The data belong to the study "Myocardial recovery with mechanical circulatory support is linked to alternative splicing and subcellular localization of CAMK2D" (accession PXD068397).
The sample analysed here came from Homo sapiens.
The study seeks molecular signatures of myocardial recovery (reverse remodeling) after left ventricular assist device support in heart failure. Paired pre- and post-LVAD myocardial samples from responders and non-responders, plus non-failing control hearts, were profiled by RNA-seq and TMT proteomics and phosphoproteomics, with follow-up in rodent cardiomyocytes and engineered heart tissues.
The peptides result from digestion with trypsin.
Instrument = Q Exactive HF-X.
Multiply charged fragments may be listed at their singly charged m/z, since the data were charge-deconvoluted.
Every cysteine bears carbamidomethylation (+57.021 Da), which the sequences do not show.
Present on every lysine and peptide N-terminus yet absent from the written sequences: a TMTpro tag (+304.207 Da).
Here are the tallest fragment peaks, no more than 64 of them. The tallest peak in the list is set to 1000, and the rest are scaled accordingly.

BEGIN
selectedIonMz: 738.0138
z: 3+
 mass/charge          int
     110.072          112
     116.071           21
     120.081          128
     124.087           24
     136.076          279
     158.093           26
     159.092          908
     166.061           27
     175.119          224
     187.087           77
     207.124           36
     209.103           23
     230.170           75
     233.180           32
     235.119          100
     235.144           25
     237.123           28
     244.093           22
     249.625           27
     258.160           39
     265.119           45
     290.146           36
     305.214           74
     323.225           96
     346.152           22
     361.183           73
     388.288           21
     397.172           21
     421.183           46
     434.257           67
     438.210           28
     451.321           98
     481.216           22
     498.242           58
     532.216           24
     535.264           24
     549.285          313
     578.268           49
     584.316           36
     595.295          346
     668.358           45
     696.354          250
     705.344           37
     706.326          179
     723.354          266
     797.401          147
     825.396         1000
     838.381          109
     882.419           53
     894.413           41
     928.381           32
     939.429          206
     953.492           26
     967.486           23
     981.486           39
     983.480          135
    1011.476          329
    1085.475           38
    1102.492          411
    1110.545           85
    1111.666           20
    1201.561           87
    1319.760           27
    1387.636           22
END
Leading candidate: EDFEWVYTDQPHADR
Confidence: secure
Modifications: only the fixed ones
Formula: C93[13C]7H139N23[15N]2O32
Theoretical neutral mass: 2211.0194 Da
Mass error: +0.1 ppm
Source protein: Sphingolipid delta(4)-desaturase DES1 (DEGS1, O15121)
Measured neutral mass: 2211.020 Da
Residues the ladder does not order: none
Peaks accounted for: y1+ at 175.119, y2+ at 290.146, y3+ at 361.183, y4+ at 498.242, y4++ at 249.625, y5+ at 595.295, y6+ at 723.354, y7+ at 838.381, y8+ at 939.429, y9+ at 1102.492, y10+ at 1201.561, y11+ at 1387.636, b1+ at 434.257, b2+ at 549.285, b3+ at 696.354, b4+ at 825.396, b5+ at 1011.476, b6+ at 1110.545, y1-NH3+ at 158.093, y4-NH3+ at 481.216, y5-NH3+ at 578.268, y6-H2O+ at 705.344, y6-NH3+ at 706.326, y9-NH3+ at 1085.475, a3+ at 668.358, a4+ at 797.401, a5+ at 983.480, int(PH-CO) at 207.124, int(HA) at 209.103, int(PH) at 235.119, int(YT-CO) at 237.123, int(DQ) at 244.093, int(YT) at 265.119, int(PHAD) at 421.183, imm. H at 110.072, imm. F at 120.081, imm. Y at 136.076, imm. W at 159.092, whole tag at 305.214